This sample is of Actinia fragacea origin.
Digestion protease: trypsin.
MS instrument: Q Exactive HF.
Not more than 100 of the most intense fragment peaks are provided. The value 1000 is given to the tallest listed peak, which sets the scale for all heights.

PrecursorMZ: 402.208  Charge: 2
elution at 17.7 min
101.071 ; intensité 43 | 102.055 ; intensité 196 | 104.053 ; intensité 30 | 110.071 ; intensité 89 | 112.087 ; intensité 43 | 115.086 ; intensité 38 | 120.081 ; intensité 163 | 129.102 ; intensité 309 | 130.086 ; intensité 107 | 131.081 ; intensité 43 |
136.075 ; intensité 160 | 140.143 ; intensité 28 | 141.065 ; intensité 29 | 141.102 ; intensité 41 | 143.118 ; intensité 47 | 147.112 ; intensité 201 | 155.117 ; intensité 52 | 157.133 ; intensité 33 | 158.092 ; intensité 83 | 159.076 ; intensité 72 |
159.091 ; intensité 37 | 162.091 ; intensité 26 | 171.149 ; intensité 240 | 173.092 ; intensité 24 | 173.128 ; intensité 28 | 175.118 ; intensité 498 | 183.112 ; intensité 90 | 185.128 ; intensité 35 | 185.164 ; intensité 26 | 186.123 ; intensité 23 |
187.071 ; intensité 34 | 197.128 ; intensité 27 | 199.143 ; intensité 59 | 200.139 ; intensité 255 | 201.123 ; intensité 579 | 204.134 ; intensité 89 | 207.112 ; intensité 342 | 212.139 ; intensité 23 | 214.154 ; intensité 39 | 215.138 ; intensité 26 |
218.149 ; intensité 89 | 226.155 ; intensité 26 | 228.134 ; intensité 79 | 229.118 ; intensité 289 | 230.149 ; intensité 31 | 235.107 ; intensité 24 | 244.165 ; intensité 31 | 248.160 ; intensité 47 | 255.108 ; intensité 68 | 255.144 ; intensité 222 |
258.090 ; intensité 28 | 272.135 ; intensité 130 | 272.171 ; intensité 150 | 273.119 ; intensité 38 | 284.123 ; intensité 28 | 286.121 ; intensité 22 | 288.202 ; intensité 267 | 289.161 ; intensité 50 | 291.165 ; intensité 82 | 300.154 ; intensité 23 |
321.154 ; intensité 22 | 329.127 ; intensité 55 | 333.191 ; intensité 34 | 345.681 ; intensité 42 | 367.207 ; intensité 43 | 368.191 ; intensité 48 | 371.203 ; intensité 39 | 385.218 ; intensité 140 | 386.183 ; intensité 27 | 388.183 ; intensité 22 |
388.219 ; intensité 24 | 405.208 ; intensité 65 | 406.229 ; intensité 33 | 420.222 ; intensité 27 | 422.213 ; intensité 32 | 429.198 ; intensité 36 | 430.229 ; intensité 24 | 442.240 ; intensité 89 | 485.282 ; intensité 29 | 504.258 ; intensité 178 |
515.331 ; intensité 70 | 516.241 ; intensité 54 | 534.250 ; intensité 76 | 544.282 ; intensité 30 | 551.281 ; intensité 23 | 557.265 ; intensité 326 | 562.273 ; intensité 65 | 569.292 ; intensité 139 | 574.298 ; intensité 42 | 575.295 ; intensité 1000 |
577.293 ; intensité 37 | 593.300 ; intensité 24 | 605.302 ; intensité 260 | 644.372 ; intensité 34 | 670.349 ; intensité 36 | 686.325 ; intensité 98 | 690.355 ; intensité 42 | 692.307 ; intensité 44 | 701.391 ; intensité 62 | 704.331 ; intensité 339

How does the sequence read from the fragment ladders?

At charge 2+, a precursor m/z of 402.208 gives a neutral mass of 802.401 Da.

y series, read from the C-terminus, starting from water plus a proton (19.018):
y1 175.118: +156.100 = R
y2 272.171: +97.053 = P
y4 504.258: +232.087 = a gap that could be M + T
y5 575.295: +71.037 = A
y6 704.331: +129.036 = E
Final y -> MH+: 99.08 = V

Reading the b ions from the N-terminus, with a proton (1.007) as the start:
b2 229.118: +228.111 = a gap that could be D + L/I, or E + V, or M + P
b3 300.154: +71.036 = A

Sequence with mass gaps: VEA<232.087>PR.

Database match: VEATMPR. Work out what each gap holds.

- TM: calculated 232.088, observed 232.087
Peptide mass: 802.401 Da (calculated).

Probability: 0.95
Ion assignments:
102.06 → imm. E
104.05 → imm. M
112.09 → imm. R-NH3
158.09 → y1-NH3+
175.12 → y1+
201.12 → a2+
229.12 → b2+
255.14 → y2-NH3+
272.17 → y2+
300.15 → b3+
386.18 → y3-NH3+
504.26 → y4+
575.30 → y5+
686.33 → y6-H2O+
704.33 → y6+